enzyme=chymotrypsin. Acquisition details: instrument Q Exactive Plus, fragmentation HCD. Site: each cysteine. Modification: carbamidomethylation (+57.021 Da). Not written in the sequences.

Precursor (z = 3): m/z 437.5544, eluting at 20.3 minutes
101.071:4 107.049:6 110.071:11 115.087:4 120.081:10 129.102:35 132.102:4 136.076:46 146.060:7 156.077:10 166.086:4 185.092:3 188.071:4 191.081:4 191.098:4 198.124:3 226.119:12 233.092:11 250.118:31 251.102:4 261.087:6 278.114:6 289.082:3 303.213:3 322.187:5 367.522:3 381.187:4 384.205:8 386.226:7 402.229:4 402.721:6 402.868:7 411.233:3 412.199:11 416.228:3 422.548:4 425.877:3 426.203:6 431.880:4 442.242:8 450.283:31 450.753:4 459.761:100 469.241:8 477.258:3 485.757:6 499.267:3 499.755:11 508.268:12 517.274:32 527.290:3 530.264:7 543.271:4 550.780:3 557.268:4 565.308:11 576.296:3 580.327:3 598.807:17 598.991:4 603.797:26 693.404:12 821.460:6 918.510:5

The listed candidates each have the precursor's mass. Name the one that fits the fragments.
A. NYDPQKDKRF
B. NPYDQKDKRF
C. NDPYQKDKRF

Answer: A

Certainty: secure, 99%
Assignments: 101.071 = Q immonium, 120.081 = F immonium, 136.076 = Y immonium, 166.086 = y1, 198.124 = int PQ-CO, 226.119 = int PQ, 250.118 = a2, 261.087 = b2-NH3, 278.114 = b2, 322.187 = y2, 402.229 = y6-H2O^2+, 402.721 = y6-NH3^2+, 411.233 = y6^2+, 431.880 = p-NH3^3+, 450.283 = y3, 450.753 = y7-H2O^2+, 459.761 = y7^2+, 469.241 = int DPQK, 508.268 = y8-H2O^2+, 517.274 = y8^2+, 565.308 = y4, 598.807 = y9^2+, 693.404 = y5, 821.460 = y6, 918.510 = y7